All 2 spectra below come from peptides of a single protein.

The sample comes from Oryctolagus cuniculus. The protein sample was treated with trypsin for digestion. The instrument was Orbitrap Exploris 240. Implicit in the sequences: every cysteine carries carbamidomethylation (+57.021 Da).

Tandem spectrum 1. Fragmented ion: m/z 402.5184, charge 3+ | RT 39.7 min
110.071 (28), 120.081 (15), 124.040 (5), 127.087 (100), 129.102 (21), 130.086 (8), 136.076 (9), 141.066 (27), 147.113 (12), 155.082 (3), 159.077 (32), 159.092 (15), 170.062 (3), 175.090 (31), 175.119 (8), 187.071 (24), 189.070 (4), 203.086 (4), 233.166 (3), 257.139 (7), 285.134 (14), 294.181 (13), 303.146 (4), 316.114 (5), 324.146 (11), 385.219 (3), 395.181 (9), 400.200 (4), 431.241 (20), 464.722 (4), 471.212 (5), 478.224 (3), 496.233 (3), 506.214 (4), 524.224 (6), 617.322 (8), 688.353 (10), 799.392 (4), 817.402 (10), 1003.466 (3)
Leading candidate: AMGEEAWHFK (prob. 0.99)
Annotation:
ion	m/z
y1	147.113
y2	294.181
y3	431.241
y4	617.322
y5	688.353
y6	817.402
y8	1003.466
b2	203.086
y1-H2O	129.102
y1-NH3	130.086
y6-H2O	799.392
y6-H2O^2	400.200
y7-H2O^2	464.722
a2	175.090
int GEE	316.114
int AWH	395.181
int WHF	471.212
int EAWH	524.224
imm. H	110.071
imm. F	120.081
imm. W	159.092

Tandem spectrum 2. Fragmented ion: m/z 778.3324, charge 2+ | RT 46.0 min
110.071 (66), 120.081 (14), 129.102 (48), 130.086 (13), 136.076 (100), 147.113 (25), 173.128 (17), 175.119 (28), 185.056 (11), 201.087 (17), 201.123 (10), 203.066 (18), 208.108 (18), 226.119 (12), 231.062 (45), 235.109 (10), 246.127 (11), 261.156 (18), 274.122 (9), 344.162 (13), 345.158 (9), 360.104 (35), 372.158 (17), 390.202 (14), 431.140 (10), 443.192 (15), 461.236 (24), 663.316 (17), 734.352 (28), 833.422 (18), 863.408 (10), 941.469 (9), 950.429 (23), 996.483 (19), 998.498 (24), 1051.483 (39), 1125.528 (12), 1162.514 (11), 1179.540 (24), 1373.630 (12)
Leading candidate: DDEAEYVCIAENK (prob. 0.99)
Annotation:
ion	m/z
y1	147.113
y2	261.156
y3	390.202
y4	461.236
y6	734.352
y7	833.422
y8	996.483
y9	1125.528
b2	231.062
b3	360.104
b4	431.140
y1-H2O	129.102
y1-NH3	130.086
y10-NH3	1179.540
a2	203.066
int EA	201.087
int CI-CO	246.127
int CI	274.122
int CIA	345.158
imm. Y	136.076
Probable co-eluting peptide: QPYAVSELAGHQTSAESWGTGR (3+, m/z 778.04): y1 175.119, b2 226.119, y8 863.408, y9 950.429, y10 1051.483, y13 1373.630

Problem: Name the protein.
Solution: Neural cell adhesion molecule 1 (NCAM1, G1SQI4).

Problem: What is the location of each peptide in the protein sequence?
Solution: DDEAEYVCIAENK (278-290), AMGEEAWHFK (547-556).

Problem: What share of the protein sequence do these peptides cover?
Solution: Coverage: 23 of 1121 residues, 2%.